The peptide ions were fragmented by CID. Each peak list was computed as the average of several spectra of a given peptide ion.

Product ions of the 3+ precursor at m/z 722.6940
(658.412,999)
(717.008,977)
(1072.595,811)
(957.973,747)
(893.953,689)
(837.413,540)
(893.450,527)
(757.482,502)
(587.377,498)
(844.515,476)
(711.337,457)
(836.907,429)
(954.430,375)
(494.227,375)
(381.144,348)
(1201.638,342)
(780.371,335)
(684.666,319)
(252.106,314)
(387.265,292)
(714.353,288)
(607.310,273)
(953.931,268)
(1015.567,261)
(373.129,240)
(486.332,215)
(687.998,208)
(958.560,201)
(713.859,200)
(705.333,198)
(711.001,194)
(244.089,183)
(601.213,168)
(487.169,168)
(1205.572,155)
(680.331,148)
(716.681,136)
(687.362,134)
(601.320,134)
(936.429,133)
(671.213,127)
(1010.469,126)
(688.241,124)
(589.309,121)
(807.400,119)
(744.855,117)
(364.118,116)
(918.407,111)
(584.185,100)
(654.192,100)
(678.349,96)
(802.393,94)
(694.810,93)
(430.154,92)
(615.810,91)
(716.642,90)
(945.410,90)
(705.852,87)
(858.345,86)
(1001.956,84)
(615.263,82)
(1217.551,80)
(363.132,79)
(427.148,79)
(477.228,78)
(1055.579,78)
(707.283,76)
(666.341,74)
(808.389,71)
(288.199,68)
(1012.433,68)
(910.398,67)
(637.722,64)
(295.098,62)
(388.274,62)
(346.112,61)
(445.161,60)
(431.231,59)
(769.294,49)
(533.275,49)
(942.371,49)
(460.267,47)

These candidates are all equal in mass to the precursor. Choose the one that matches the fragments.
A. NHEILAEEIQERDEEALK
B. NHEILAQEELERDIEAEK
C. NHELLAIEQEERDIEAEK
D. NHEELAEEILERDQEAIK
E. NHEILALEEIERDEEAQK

Answer: A (NHEILAEEIQERDEEALK).

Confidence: 98%
Interpreted peaks:
252.106	b2
363.132	b3-18
364.118	b3-17
381.144	b3
460.267	y4
494.227	b4
589.309	y5
607.310	b5
615.810	y10^2
678.349	b6
680.331	y11^2
684.666	y17^3
716.681	precursor-18^3
717.008	precursor-17^3
744.855	y12^2
780.371	y13^2
807.400	b7
836.907	y14^2
837.413	y14^2 13C
893.450	y15^2
893.953	y15^2 13C
918.407	b15^2
936.429	b8
945.410	b16-17^2
953.931	b16^2
954.430	b16^2 13C
957.973	y16^2
1001.956	b17-17^2
1010.469	b17^2